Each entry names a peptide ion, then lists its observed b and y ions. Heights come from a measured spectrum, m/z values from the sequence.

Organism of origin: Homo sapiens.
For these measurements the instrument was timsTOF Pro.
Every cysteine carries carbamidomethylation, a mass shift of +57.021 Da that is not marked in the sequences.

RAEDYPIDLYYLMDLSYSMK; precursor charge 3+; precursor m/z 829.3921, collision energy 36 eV
278.15	170 <y2>
365.19	409 <y3>
366.67	304 <b6 2+>
423.21	438 <b7 2+>
472.22	196 <b4>
480.72	1000 <b8 2+>
487.72	341 <y8 2+>
528.25	420 <y4>
537.27	569 <b9 2+>
544.26	591 <y9 2+>
615.28	217 <y5>
618.80	852 <b10 2+>
625.79	511 <y10 2+>
635.28	503 <b5>
700.33	348 <b11 2+>
728.36	688 <y6>
732.33	341 <b6>
756.87	373 <b12 2+>
822.39	576 <b13 2+>
843.39	587 <y7>
845.42	177 <b7>
879.91	279 <b14 2+>
960.44	543 <b8>
974.43	928 <y8>
979.96	149 <b16 2+>
1073.53	602 <b9>
1087.52	576 <y9>
1236.59	105 <b10>
1250.58	243 <y10>
1413.64	138 <y11>
1512.74	235 <b12>

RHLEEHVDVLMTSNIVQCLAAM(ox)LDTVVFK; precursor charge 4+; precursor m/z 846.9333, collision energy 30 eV
393.25	994 <y3>
593.37	497 <y5>
614.83	411 <b10 2+>
708.39	514 <y6>
756.38	537 <y13 2+>
821.48	594 <y7>
831.41	846 <b14 2+>
887.95	480 <b15 2+>
937.48	1000 <b16 2+>
968.51	183 <y8>
1001.51	309 <b17 2+>
1039.55	292 <y9>
1138.07	366 <b19 2+>
1223.67	229 <y11>

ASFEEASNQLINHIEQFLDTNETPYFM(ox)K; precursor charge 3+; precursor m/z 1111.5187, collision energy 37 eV
294.15	1000 <y2>
435.19	476 <b4>
441.22	671 <y3>
564.23	552 <b5>
604.28	294 <y4>
635.27	392 <b6>
701.33	399 <y5>
721.34	455 <b13 2+>
777.88	441 <b14 2+>
802.38	636 <y6>
825.38	623 <y13 2+>
906.43	874 <b16 2+>
931.42	469 <y7>
964.40	602 <b9>
979.97	566 <b17 2+>
1036.51	825 <b18 2+>
1045.47	615 <y8>
1071.99	455 <y17 2+>
1077.48	266 <b10>
1094.02	644 <b19 2+>
1144.55	665 <b20 2+>
1146.51	461 <y9>
1201.57	406 <b21 2+>
1261.54	63 <y10>
1266.09	510 <b22 2+>
1304.61	357 <b12>
1316.61	476 <b23 2+>
1349.64	357 <y22 2+>
1385.16	392 <y23 2+>

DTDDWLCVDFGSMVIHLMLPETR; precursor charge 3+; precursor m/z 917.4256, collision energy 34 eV
332.11	732 <b3>
447.14	385 <b4>
502.26	430 <y4>
615.35	676 <y5>
633.22	307 <b5>
746.30	318 <b6>
815.93	452 <y14 2+>
873.44	821 <y15 2+>
906.33	486 <b7>
1002.99	1000 <y17 2+>
1059.53	704 <y18 2+>

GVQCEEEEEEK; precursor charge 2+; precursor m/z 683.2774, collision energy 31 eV
285.16	359 <b3>
534.24	388 <y4>
574.23	435 <b5>
663.28	459 <y5>
792.33	1000 <y6>
832.31	206 <b7>
921.37	288 <y7>
1081.40	341 <y8>
1219.44	482 <b10>

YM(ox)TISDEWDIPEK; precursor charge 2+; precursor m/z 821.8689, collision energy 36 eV
276.16	585 <y2>
311.11	682 <b2>
373.21	841 <y3>
412.15	722 <b3>
486.29	1000 <y4>
525.24	239 <b4>
601.32	477 <y5>
612.27	364 <b5>
727.30	398 <b6>
787.40	375 <y6>
856.34	159 <b7>
916.44	545 <y7>
1031.47	369 <y8>
1042.42	250 <b8>
1118.50	477 <y9>
1157.45	466 <b9>
1231.58	540 <y10>
1270.53	369 <b10>
1332.63	511 <y11>

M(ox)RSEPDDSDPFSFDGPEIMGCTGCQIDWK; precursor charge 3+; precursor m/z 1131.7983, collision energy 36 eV
391.18	937 <b3>
448.22	496 <y3>
520.22	351 <b4>
561.30	892 <y4>
764.31	487 <b13 2+>
847.33	225 <b7>
847.87	729 <y14 2+>
849.39	514 <y6>
850.33	712 <b15 2+>
876.38	198 <y15 2+>
898.86	712 <b16 2+>
906.41	396 <y7>
933.89	207 <y16 2+>
963.38	559 <b17 2+>
1007.43	847 <y17 2+>
1007.46	585 <y8>
1019.92	1000 <b18 2+>
1049.38	559 <b9>
1050.94	541 <y18 2+>
1085.44	496 <b19 2+>
1167.49	216 <y9>
1173.01	360 <y20 2+>
1224.51	378 <y10>
1273.00	459 <b23 2+>
1468.64	225 <y12>
1527.61	99 <b13>

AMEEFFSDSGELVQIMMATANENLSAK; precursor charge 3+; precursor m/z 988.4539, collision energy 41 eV
305.18	1000 <y3>
332.13	461 <b3>
418.27	448 <y4>
532.31	267 <y5>
608.24	552 <b5>
775.39	788 <y7>
846.43	479 <y8>
947.48	473 <y9>
1018.52	358 <y10>
1044.40	358 <b9>
1343.55	352 <b12>
1393.68	151 <y13>

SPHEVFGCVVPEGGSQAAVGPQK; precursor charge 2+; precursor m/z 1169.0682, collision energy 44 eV
372.22	1000 <y3>
429.25	515 <y4>
914.38	767 <b8>
999.52	476 <y11>
1013.45	184 <b9>
1112.52	980 <b10>

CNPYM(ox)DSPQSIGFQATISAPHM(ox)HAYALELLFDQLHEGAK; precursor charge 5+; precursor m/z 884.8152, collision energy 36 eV
275.08	450 <b2>
372.13	279 <b3>
404.21	273 <y4>
535.20	1000 <b4>
541.27	186 <y5>
682.23	273 <b5>
700.36	231 <y12 2+>
782.42	267 <y7>
792.43	186 <y14 2+>
797.26	117 <b6>
884.29	72 <b7>
897.44	105 <y8>
981.34	189 <b8>
1044.51	177 <y9>
1109.40	171 <b9>
1157.59	144 <y10>
1196.43	186 <b10>
1270.68	162 <y11>
1309.52	207 <b11>
1354.68	333 <y24 2+>

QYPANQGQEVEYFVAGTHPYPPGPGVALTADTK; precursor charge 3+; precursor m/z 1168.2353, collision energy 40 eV
292.13	1000 <b2>
460.22	599 <b4>
574.26	564 <b5>
702.32	322 <b6>
719.39	307 <y7>
925.48	361 <y19 2+>
1010.46	639 <b18 2+>

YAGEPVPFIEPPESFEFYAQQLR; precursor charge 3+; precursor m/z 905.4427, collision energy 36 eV
235.11	430 <b2>
288.20	306 <y2>
292.13	660 <b3>
389.71	272 <y6 2+>
416.26	506 <y3>
421.17	1000 <b4>
463.25	349 <y7 2+>
544.32	375 <y4>
601.30	519 <y9 2+>
615.36	345 <y5>
617.29	864 <b6>
644.82	302 <y10 2+>
714.35	528 <b7>
757.87	396 <y12 2+>
778.42	876 <y6>
806.39	234 <y13 2+>
861.41	230 <b8>
870.92	383 <y14 2+>
925.49	174 <y7>
974.50	247 <b9>
1049.52	566 <y17 2+>
1054.53	294 <y8>
1103.54	558 <b10>
1147.58	238 <y19 2+>
1200.59	47 <b11>
1201.60	187 <y9>
1288.63	123 <y10>
1426.69	157 <b13>
1514.73	387 <y12>

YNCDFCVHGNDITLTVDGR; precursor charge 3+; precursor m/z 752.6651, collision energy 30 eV
278.11	816 <b2>
438.14	544 <b3>
446.24	809 <y4>
547.28	309 <y5>
548.70	74 <b8 2+>
634.23	463 <b10 2+>
660.37	294 <y6>
748.29	1000 <b12 2+>
761.42	419 <y7>
778.88	537 <y14 2+>
852.41	632 <y15 2+>
874.50	610 <y8>
909.93	801 <y16 2+>
989.94	537 <y17 2+>
1046.96	522 <y18 2+>

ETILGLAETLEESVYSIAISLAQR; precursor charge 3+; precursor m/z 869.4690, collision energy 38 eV
457.27	172 <b4>
487.30	710 <y4>
514.29	600 <b5>
574.33	386 <y5>
627.37	821 <b6>
687.41	228 <y6>
698.41	221 <b7>
718.89	296 <y13 2+>
758.45	1000 <y7>
871.54	655 <y8>
958.57	448 <y9>
1121.63	544 <y10>